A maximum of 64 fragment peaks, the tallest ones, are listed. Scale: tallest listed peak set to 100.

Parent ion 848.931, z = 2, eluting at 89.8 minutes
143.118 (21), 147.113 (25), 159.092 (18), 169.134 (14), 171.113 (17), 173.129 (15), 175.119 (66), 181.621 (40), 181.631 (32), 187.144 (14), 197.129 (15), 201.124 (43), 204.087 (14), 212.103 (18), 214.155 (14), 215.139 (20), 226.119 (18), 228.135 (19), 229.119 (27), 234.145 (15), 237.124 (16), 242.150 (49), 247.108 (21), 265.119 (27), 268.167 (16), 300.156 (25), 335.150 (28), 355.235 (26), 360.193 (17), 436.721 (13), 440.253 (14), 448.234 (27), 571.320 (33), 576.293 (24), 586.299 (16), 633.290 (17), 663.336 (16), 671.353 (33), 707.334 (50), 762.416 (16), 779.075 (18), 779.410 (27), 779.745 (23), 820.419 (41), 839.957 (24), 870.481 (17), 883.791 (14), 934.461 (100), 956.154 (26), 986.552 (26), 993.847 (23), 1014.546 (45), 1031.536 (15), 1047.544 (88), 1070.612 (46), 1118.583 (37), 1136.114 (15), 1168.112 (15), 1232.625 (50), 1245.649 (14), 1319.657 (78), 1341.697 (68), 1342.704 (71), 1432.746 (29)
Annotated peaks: 175.119: y1 | 237.124: a2 | 247.108: b2-H2O | 265.119: b2 | 335.150: y2 | 360.193: b3-H2O | 448.234: y3 | 576.293: y4 | 633.290: b6-NH3 | 707.334: y5 | 820.419: y6 | 934.461: y7 | 1047.544: y8 | 1118.583: y9 | 1232.625: y10 | 1319.657: y11 | 1432.746: y12
Leading candidate: YTISNALNLMQIC(cam)R
Conf.: 99%
Close rivals: none
PTMs: carbamidomethylation on C13; Formula: C72H121N21O22S2; Calculated mass: 1695.8436 Da; Bonds covered: 12 of 13; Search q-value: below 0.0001; Residues the ladder does not order: Y1-T2

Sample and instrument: Biological source: Cricetulus griseus. Conditions of this sample: strain: CHO-K1GS (non-antibody producing); material: cell pellet; medium: CD FortiCHO with 4 mM L-glutamine; treatment: cycloheximide before harvest; dose: 100 µg/ml for 5 min; time: 96 h (exponential phase). enzyme=trypsin. Mass spectrometer: Orbitrap Eclipse. Fragmentation method: HCD.